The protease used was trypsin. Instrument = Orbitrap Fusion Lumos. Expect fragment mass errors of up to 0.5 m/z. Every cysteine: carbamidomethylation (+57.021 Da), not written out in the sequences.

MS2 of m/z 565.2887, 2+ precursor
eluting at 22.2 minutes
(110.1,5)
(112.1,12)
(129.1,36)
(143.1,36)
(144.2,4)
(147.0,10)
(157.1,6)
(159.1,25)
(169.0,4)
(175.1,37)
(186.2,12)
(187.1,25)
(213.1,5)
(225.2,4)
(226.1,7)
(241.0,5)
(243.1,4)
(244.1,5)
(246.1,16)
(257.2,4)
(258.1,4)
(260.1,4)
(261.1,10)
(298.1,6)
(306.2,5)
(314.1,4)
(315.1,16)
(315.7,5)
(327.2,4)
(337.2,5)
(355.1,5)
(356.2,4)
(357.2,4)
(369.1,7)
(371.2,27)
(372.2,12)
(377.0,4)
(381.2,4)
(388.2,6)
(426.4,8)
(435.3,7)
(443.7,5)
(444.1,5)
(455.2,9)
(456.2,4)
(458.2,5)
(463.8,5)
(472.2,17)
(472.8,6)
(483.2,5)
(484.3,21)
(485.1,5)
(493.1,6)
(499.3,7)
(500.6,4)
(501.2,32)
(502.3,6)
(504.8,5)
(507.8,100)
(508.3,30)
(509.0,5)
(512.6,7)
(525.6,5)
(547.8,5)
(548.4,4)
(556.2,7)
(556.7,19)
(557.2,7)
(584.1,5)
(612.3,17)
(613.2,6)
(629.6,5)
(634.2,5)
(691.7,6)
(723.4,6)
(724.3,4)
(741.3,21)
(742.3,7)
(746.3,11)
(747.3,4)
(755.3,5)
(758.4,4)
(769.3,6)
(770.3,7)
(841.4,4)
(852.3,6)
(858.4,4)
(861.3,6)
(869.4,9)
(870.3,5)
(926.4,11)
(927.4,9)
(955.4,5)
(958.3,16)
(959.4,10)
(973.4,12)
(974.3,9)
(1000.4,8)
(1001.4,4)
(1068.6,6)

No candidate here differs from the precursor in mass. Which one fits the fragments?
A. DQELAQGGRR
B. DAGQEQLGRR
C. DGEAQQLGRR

The answer is B. Per candidate, the matched b and y ions number 8 for A, 14 for B and 8 for C.

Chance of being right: 99%
Explained peaks:
m/z 175.1: y1 +R
m/z 388.2: y3 +GR
m/z 315.1: y5++ +QL
m/z 758.4: y6 +E
m/z 472.2: y8++ +GQ
m/z 507.8: y9++ +A
m/z 187.1: b2 +DA
m/z 244.1: b3 +G
m/z 372.2: b4 +Q
m/z 501.2: b5 +E
m/z 955.4: b9
m/z 157.1: y1-H2O
m/z 484.3: y4-NH3
m/z 741.3: y6-NH3
m/z 869.4: y7-NH3
m/z 926.4: y8-NH3
m/z 169.0: b2-H2O
m/z 226.1: b3-H2O
m/z 355.1: b4-NH3
m/z 483.2: b5-H2O
m/z 612.3: b6-NH3
m/z 159.1: a2
m/z 485.1: y4-NH3 isotope
m/z 502.3: b5 isotope
m/z 613.2: b6-NH3 isotope
m/z 870.3: y7-NH3 isotope